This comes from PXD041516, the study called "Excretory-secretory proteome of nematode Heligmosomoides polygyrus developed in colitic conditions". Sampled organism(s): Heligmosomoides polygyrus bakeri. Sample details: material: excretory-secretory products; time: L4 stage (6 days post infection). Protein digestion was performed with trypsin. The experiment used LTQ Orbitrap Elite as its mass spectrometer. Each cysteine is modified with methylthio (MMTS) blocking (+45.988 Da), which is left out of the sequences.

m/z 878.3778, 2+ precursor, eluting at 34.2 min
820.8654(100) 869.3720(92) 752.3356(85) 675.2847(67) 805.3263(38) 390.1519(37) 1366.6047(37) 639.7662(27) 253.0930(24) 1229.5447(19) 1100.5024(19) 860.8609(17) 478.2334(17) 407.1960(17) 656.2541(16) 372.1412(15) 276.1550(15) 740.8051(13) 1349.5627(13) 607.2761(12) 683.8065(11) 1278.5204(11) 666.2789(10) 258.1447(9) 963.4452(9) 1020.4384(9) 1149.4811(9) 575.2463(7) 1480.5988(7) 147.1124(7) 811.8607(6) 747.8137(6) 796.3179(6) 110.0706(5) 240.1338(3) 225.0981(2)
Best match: DHHHEHNIEEAMEK
Estimated probability: 99%
Mods: none | Theoretical neutral mass: 1754.7431 Da | Bond coverage: 12 of 13 | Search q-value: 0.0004 | Protein match: F-BAR domain-containing protein (HPBE_LOCUS9834, A0A3P7ZEG5) | Location: 1475-1488 | Neutral mass: 1754.741 Da | Stretches of unproven order: N7-I8
Identified fragments:
820.8654(100)(y(13)^2+) 869.3720(92)(precursor-18^2+) 752.3356(85)(y(12)^2+) 675.2847(67)(b(11)^2+) 805.3263(38)(b(13)^2+) 390.1519(37)(b(3)) 1366.6047(37)(y(11)) 639.7662(27)(b(10)^2+) 253.0930(24)(b(2)) 1229.5447(19)(y(10)) 1100.5024(19)(y(9)) 860.8609(17)(?) 478.2334(17)(y(4)) 407.1960(17)(y(3)) 656.2541(16)(b(5)) 372.1412(15)(b(3)-18) 276.1550(15)(y(2)) 740.8051(13)(b(12)^2+) 1349.5627(13)(b(11)) 607.2761(12)(y(5)) 683.8065(11)(y(11)^2+) 1278.5204(11)(b(10)) 666.2789(10)(b(11)-18^2+) 258.1447(9)(y(2)-18) 963.4452(9)(y(8)) 1020.4384(9)(b(8)) 1149.4811(9)(b(9)) 575.2463(7)(b(9)^2+) 1480.5988(7)(b(12)) 147.1124(7)(y(1)) 811.8607(6)(y(13)-18^2+) 747.8137(6)(?) 796.3179(6)(b(13)-18^2+) 110.0706(5)(imm(H)) 240.1338(3)(?) 225.0981(2)(a(2))